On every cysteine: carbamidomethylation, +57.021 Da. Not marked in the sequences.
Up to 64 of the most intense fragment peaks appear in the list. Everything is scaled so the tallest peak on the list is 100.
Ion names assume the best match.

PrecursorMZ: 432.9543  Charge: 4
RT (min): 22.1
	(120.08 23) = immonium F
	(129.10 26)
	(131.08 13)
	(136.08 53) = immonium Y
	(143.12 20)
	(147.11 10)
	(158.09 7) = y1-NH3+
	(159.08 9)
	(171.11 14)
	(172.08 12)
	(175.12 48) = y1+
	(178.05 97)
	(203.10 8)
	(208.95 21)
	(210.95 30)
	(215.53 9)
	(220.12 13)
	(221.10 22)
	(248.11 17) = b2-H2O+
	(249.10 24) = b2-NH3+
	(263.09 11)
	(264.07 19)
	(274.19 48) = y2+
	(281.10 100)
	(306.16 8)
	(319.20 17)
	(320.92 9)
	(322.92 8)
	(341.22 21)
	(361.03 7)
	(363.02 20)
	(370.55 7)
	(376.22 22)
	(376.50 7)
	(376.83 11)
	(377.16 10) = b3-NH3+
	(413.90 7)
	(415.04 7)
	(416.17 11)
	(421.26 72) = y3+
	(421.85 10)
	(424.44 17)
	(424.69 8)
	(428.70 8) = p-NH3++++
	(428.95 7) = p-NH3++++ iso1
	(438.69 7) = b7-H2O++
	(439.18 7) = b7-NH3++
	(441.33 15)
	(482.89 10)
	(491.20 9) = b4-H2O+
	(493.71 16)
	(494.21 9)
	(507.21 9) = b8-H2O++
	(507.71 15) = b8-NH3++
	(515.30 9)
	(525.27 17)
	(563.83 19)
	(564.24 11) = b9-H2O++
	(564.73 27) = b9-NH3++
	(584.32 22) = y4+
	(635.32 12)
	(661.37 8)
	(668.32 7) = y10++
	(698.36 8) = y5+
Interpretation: QHQDNDRHNYFVR
Probability: 0.99
Intensity explained: 37%
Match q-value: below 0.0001
Protein: Uncharacterized protein (Esi_0134_0019, D7FJI2)
Residues: 119-131

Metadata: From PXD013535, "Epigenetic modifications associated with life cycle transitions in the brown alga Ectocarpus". The material is from Ectocarpus siliculosus. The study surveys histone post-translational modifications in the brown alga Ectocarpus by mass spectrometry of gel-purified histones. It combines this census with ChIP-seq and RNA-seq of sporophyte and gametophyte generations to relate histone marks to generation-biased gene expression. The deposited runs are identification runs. Sample conditions: strain: Ec32; material: histones from isolated nuclei; extract: acid-extracted histones, SDS-PAGE gel band, protease digest. The protease used was trypsin. Instrument and fragmentation method: Q Exactive HF-X, HCD.